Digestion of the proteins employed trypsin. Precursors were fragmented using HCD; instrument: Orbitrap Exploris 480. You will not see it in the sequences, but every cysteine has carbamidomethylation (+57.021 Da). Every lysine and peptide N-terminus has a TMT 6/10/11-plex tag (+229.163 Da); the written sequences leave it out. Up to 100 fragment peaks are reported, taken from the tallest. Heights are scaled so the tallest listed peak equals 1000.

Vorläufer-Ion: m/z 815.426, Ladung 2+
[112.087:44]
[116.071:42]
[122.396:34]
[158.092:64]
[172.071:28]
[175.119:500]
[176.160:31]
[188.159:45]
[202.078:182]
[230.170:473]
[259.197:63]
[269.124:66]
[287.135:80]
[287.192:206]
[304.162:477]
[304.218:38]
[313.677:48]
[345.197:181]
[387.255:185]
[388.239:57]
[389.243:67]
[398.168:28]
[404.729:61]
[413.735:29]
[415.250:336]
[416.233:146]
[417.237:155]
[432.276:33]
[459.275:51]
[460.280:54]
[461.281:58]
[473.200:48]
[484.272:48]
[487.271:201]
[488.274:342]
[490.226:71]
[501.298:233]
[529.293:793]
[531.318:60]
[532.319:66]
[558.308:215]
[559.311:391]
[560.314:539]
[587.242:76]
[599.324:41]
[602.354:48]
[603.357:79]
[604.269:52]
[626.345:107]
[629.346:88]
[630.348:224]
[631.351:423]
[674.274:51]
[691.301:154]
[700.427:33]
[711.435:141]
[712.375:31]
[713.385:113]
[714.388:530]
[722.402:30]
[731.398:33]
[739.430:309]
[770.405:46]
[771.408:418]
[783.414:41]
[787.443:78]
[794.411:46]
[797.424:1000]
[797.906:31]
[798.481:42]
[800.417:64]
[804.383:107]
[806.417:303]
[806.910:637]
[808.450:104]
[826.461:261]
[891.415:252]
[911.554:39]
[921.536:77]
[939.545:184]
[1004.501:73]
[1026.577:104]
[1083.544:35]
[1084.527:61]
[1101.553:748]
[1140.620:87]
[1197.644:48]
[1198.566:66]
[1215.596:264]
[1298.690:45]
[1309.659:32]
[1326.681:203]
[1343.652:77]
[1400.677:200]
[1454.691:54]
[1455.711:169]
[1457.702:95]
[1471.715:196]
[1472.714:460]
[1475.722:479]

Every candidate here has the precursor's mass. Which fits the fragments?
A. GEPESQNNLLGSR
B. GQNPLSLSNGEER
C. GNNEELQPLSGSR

Candidate B.

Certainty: confident
Labelled peaks: 175.119 [y1], 304.162 [y2], 490.226 [y4], 604.269 [y5], 691.301 [y6], 804.383 [y7], 891.415 [y8], 1004.501 [y9], 1101.553 [y10], 1215.596 [y11], 1343.652 [y12], 287.192 [b1], 415.250 [b2], 529.293 [b3], 626.345 [b4], 739.430 [b5], 826.461 [b6], 939.545 [b7], 1026.577 [b8], 1140.620 [b9], 1197.644 [b10], 1326.681 [b11], 158.092 [y1-NH3], 287.135 [y2-NH3], 473.200 [y4-NH3], 587.242 [y5-NH3], 674.274 [y6-NH3], 1083.544 [y10-H2O], 1084.527 [y10-NH3], 1198.566 [y11-NH3], 722.402 [b5-NH3], 808.450 [b6-H2O], 921.536 [b7-H2O], 1309.659 [b11-NH3], 259.197 [a1], 387.255 [a2], 501.298 [a3], 711.435 [a5], 911.554 [a7], 1298.690 [a11], 806.417 [p-H2O++], 806.910 [p-NH3++], 172.071 [NG internal], 112.087 [Imm-R-NH3], 230.170 [intact tag]